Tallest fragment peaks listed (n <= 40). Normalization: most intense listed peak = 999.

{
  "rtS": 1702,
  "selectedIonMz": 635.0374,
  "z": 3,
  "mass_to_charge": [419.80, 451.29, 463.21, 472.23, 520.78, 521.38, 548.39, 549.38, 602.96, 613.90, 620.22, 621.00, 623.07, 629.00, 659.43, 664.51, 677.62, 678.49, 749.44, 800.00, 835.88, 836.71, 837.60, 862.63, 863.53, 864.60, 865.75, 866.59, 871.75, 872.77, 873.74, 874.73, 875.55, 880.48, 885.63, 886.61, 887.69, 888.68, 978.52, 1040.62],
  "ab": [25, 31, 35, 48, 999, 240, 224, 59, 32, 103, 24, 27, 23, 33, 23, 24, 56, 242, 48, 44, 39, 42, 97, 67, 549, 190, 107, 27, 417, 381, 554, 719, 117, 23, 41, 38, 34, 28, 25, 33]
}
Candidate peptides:
1) [TMTpro]-TK[TMTpro]SN[Deamidated]GEEPK[TMTpro], probability 0.99
Formula: C64[13C]21H142N14[15N]6O27
Precursor mass error: +1.2 ppm
Explained intensity: 43%
Taxon: Homo sapiens
Measured neutral mass: 1902.090 Da
Order not fixed by the main ion series: K2-S3, G5-E6
Matched peaks: 451.29 y1, 520.78 b4^2, 548.39 y2, 613.90 b6^2, 659.43 y3-H2O, 677.62 y3, 678.49 b7^2, 749.44 y8^2, 863.53 y5, 864.60 y5 isotope, 978.52 y6, 1040.62 b4

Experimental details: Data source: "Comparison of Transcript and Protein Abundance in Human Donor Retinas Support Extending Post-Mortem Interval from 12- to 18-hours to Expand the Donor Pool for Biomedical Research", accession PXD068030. The sample was sourced from Homo sapiens. Cleavage enzyme: trypsin. Acquired on Orbitrap Eclipse with CID. Fragment tolerance: 0.5 m/z.